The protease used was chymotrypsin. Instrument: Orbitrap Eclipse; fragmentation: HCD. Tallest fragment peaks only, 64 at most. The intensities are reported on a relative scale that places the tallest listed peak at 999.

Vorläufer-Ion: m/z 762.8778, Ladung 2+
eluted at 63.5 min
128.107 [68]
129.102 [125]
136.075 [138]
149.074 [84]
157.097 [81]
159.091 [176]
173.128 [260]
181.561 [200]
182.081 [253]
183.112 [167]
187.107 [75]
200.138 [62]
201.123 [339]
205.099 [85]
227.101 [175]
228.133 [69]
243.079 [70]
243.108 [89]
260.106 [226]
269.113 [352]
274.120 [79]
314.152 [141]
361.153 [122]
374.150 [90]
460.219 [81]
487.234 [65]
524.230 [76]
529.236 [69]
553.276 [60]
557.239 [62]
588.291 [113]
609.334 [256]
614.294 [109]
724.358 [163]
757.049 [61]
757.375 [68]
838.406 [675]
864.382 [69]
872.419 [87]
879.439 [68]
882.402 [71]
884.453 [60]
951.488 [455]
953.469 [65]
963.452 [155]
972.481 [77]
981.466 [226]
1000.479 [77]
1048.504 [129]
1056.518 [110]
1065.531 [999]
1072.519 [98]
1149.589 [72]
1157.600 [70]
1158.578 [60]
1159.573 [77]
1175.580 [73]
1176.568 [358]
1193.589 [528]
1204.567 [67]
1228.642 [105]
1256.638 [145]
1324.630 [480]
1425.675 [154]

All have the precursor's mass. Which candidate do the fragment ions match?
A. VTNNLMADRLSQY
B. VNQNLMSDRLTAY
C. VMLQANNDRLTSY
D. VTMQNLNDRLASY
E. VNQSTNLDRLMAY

Answer D: VTMQNLNDRLASY.

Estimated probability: 99%
Peak identities: 136.075 is Y immonium; 173.128 is a2; 182.081 is y1; 183.112 is b2-H2O; 200.138 is internal NL-CO; 201.123 is b2; 228.133 is internal NL; 243.108 is internal QN; 260.106 is internal MQ; 269.113 is y2; 314.152 is b3-H2O; 361.153 is internal TMQ; 374.150 is internal MQN; 460.219 is b4; 487.234 is internal MQNL; 557.239 is b5-NH3; 588.291 is y10-H2O^2; 609.334 is y5; 724.358 is y6; 838.406 is y7; 951.488 is y8; 1048.504 is y9-NH3; 1065.531 is y9; 1072.519 is b9; 1175.580 is y10-H2O; 1176.568 is y10-NH3; 1193.589 is y10; 1228.642 is a11; 1256.638 is b11; 1324.630 is y11; 1425.675 is y12